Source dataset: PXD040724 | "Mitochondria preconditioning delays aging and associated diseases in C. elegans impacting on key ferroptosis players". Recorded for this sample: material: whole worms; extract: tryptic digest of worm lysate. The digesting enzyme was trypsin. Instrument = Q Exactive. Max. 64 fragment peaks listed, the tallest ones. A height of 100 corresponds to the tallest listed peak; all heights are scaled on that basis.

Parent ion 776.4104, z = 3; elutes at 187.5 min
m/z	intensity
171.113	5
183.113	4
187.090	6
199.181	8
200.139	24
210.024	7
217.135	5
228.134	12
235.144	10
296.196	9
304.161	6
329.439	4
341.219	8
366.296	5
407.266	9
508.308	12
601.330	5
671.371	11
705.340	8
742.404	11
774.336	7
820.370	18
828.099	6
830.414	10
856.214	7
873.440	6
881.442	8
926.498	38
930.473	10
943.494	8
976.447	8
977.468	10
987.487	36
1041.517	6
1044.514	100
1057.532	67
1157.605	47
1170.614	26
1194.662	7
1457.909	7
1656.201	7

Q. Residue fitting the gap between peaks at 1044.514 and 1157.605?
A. The match is leucine or isoleucine (L/I): gap 113.091, residue mass 113.084.

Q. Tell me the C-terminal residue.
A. Lysine, written K.

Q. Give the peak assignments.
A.
407.27: y_3
508.31: y_4
671.37: y_5
742.40: y_6
873.44: y_7
930.47: y_8
987.49: y_9
1044.51: y_10
1157.61: y_11
228.13: b_2
341.22: b_3
926.50: b_8
1057.53: b_9
1170.61: b_10
200.14: a_2
171.11: int IG

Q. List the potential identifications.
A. NLLDKVNEMIIGGGMAYTFLK
Match probability: 99%

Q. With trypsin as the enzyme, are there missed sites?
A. The sequence shows 1: after K5.